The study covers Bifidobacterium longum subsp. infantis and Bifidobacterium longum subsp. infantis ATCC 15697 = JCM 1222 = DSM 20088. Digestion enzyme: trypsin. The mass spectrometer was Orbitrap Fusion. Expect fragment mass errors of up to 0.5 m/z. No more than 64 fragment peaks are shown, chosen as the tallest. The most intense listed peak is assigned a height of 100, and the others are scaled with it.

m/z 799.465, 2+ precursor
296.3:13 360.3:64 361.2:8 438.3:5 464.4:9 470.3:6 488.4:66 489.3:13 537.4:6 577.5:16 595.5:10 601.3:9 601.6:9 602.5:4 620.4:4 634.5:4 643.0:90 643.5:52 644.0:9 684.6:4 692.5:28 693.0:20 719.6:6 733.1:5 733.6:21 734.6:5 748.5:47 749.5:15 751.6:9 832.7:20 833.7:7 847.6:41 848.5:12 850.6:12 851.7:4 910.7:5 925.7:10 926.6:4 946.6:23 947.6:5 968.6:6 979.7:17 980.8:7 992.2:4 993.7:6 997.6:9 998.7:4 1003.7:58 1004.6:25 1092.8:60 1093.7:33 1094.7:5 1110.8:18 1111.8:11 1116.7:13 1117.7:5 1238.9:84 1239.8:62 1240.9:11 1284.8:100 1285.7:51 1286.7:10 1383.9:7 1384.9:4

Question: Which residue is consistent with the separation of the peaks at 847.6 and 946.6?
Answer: The gap comes to 99.0. The residue that fits is valine (V), residue mass 99.1.

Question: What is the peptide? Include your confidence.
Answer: ITVPALGVVFLKPED, 99%

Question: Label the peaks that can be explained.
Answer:
* 296.3 = b3-18
* 360.3 = y3
* 361.2 = y3 13C
* 464.4 = b5-18
* 470.3 = y4-18
* 488.4 = y4
* 489.3 = y4 13C
* 577.5 = b6-18
* 595.5 = b6
* 601.3 = y5
* 634.5 = b7-18
* 643.0 = y12^2
* 692.5 = y13^2
* 733.1 = b14^2
* 733.6 = b8-18
* 734.6 = b8-18 13C
* 748.5 = y6
* 749.5 = y6 13C
* 751.6 = b8
* 832.7 = b9-18
* 847.6 = y7
* 848.5 = y7 13C
* 850.6 = b9
* 851.7 = b9 13C
* 946.6 = y8
* 947.6 = y8 13C
* 979.7 = b10-18
* 980.8 = b10-18 13C
* 997.6 = b10
* 998.7 = b10 13C
* 1003.7 = y9
* 1004.6 = y9 13C
* 1092.8 = b11-18
* 1093.7 = b11-18 13C
* 1110.8 = b11
* 1111.8 = b11 13C
* 1116.7 = y10
* 1117.7 = y10 13C
* 1238.9 = b12
* 1239.8 = b12 13C
* 1284.8 = y12
* 1285.7 = y12 13C
* 1383.9 = y13
* 1384.9 = y13 13C

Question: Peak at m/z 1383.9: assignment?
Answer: The ion y13 accounts for m/z 1383.9: the last 13 residues (VPALGVVFLKPED), charge 1+.

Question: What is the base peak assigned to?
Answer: At m/z 1284.8: y12, corresponding to the last 12 residues (PALGVVFLKPED), charge 1+.